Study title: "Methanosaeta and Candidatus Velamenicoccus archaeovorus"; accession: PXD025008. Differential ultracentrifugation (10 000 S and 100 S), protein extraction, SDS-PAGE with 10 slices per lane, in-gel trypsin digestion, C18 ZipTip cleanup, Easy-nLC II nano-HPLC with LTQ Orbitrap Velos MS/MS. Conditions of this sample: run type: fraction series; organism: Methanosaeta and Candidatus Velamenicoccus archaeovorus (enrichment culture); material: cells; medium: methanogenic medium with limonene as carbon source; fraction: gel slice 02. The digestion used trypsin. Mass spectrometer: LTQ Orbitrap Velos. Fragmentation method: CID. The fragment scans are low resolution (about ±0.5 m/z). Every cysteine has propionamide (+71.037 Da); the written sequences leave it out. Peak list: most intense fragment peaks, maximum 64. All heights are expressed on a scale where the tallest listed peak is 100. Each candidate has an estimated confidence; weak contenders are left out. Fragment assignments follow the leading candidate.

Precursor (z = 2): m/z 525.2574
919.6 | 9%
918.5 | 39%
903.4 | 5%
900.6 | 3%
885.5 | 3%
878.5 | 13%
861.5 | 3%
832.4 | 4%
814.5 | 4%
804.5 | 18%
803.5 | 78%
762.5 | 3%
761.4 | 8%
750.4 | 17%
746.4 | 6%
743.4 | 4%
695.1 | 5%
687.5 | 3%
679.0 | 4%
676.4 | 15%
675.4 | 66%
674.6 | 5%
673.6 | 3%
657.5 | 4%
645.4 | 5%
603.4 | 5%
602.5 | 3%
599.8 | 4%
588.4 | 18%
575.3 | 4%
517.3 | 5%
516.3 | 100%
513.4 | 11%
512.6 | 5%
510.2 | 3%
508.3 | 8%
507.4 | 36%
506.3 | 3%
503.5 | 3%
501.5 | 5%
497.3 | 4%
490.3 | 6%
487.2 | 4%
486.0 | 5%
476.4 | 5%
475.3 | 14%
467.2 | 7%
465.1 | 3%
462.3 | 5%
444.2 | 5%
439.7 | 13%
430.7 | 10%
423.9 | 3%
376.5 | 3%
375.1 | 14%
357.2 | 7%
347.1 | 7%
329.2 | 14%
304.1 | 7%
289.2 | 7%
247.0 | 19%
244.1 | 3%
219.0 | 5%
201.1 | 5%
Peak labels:
289.2 y3 +AAK
475.3 y4 +W
588.4 y5 +L
675.4 y6 +S
746.4 y7 +A
803.5 y8 +G
918.5 y9 +D
247.0 b2 +MD
304.1 b3 +G
375.1 b4 +A
462.3 b5 +S
575.3 b6 +L
761.4 b7 +W
832.4 b8 +A
903.4 b9 +A
201.1 y2-NH3
657.5 y6-H2O
329.2 y6-H2O²⁺
900.6 y9-H2O
357.2 b4-H2O
444.2 b5-H2O
743.4 b7-H2O
219.0 a2
347.1 a4
516.3 precursor-H2O²⁺
476.4 y4 isotope
676.4 y6 isotope
762.5 b7 isotope
804.5 y8 isotope
919.6 y9 isotope
Interpretation: MDGASLWAAK (firm)
Modifications: none
Calculated mass: 1048.5012 Da
Error: -0.9 ppm
Matched intensity: 69%
Cleavages seen: 9 of 9
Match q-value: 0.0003
Order not fixed by the main ion series: none